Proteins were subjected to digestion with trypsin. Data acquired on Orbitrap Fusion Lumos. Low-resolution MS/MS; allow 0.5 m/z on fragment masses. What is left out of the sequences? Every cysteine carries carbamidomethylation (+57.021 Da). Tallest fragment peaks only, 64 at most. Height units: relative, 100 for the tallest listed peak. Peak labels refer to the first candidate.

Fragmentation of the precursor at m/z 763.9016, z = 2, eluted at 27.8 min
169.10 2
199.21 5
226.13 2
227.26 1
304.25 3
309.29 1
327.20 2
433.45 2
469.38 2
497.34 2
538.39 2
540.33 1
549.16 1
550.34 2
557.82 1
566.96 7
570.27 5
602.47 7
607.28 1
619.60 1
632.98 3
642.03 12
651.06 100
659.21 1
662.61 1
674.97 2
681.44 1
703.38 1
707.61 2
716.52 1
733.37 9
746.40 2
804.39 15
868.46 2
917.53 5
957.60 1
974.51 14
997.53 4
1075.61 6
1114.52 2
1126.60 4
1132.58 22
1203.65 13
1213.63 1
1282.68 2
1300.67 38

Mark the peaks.
199.21 -> a2, 304.25 -> y2, 538.39 -> y9^2+, 566.96 -> y10^2+, 570.27 -> y4, 602.47 -> y11^2+, 642.03 -> y12-H2O^2+, 651.06 -> y12^2+, 733.37 -> y5, 804.39 -> y6, 917.53 -> y7, 957.60 -> b10, 974.51 -> y8, 1075.61 -> y9, 1114.52 -> y10-H2O, 1132.58 -> y10, 1203.65 -> y11, 1282.68 -> y12-H2O, 1300.67 -> y12

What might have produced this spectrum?
LIPAGTGLAYHEER, confident

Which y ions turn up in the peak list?
y2, y4, y5, y6, y7, y8, y9, y10, y11 and y12.

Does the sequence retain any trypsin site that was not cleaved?
The peptide contains none.